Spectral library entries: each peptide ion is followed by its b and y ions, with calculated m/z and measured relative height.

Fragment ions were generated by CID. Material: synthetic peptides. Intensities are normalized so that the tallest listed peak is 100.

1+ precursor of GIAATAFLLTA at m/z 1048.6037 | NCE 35
485.272(2) (b6)
564.339(2) (y5)
632.340(9) (b7)
635.376(1) (y6)
736.424(1) (y7)
745.424(43) (b8)
807.461(2) (y8)
858.508(75) (b9)
959.556(100) (b10)

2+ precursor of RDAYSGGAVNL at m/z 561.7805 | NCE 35
246.145(40) (y2)
343.172(3) (b3)
345.213(11) (y3)
389.678(8) (b8++)
416.250(2) (y4)
439.212(28) (b9++)
473.272(9) (y5)
496.233(68) (b10++)
506.236(18) (b4)
530.293(8) (y6)
593.268(8) (b5)
617.325(7) (y7)
650.289(4) (b6)
707.311(4) (b7)
778.348(38) (b8)
780.389(1) (y8)
877.416(100) (b9)
991.459(5) (b10)

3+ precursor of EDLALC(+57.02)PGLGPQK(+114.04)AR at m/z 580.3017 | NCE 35
245.077(2) (b2)
357.206(2) (y5++)
358.161(2) (b3)
385.717(6) (y6++)
429.198(2) (b4)
442.259(2) (y7++)
470.770(3) (y8++)
488.294(1) (y3)
519.296(53) (y9++)
542.282(7) (b5)
599.311(100) (y10++)
655.854(35) (y11++)
691.372(24) (y12++)
702.313(1) (b6)
713.405(2) (y5)
747.375(1) (b13++)
747.914(10) (y13++)
770.427(3) (y6)

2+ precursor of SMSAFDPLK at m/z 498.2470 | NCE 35
147.113(6) (y1)
219.080(4) (b2)
260.197(6) (y2)
306.112(22) (b3)
357.250(89) (y3)
377.149(30) (b4)
472.277(41) (y4)
524.217(17) (b5)
619.345(63) (y5)
639.244(50) (b6)
690.382(100) (y6)
736.297(4) (b7)
849.381(19) (b8)